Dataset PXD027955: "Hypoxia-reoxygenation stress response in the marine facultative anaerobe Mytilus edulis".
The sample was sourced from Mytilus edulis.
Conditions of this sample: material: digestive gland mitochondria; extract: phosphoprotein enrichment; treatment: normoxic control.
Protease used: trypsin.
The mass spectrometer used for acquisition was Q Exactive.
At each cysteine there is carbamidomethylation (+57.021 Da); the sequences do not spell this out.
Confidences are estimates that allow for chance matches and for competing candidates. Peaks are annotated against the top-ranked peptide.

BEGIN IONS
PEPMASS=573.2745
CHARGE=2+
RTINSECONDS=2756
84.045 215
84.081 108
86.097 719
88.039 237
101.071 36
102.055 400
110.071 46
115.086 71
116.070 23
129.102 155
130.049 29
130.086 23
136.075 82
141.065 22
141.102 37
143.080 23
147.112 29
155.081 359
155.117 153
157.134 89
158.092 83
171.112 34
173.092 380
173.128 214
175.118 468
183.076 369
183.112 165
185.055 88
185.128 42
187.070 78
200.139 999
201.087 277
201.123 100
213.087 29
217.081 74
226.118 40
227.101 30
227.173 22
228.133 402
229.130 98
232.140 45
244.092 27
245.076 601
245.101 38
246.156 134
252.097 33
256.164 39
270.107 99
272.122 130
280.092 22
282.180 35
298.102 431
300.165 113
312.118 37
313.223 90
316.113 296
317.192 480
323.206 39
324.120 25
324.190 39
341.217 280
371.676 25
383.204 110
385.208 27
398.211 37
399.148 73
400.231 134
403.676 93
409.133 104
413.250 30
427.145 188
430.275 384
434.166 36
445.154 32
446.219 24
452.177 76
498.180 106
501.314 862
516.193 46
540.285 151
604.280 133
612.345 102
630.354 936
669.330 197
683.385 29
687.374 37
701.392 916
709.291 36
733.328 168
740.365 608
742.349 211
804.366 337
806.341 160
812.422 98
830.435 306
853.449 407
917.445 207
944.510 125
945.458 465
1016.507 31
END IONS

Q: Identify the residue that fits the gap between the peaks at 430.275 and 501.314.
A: Difference 71.039, in line with alanine (A) (residue mass 71.037).

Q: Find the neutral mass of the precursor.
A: By the relation M = (m/z − 1.00728) × 2, M is 1144.534 Da.

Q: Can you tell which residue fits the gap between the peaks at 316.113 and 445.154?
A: The residue mass of glutamate (E) is 129.043, which matches the gap of 129.041.

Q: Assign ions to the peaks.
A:
175.118 → y1 +R
246.156 → y2 +A
317.192 → y3 +A
430.275 → y4 +I
501.314 → y5 +A
630.354 → y6 +E
701.392 → y7 +A
830.435 → y8 +E
945.458 → y9 +D
1016.507 → y10 +A
201.087 → b2 +EA
316.113 → b3 +D
445.154 → b4 +E
516.193 → b5 +A
158.092 → y1-17
229.130 → y2-17
300.165 → y3-17
413.250 → y4-17
612.345 → y6-18
683.385 → y7-18
812.422 → y8-18
183.076 → b2-18
298.102 → b3-18
427.145 → b4-18
498.180 → b5-18
102.055 → a1
173.092 → a2
115.086 → internal AA-28
143.080 → internal AA
157.134 → internal AI-28
185.128 → internal AI
187.070 → internal AD
217.081 → internal DE-28
245.076 → internal DE
256.164 → internal AIA
272.122 → internal AEA
385.208 → internal AEAI
84.045 → immonium E-18
86.097 → immonium L/I
88.039 → immonium D

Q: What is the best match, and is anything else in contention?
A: EADEAEAIAAR (confidence 0.99)

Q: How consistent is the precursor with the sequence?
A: The mass error is -1.4 ppm, as the calculated m/z is 573.2753.

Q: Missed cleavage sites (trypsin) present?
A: Missed cleavages: none.

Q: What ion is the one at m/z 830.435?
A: At m/z 830.435: y8, corresponding to the last 8 residues (EAEAIAAR), charge 1+.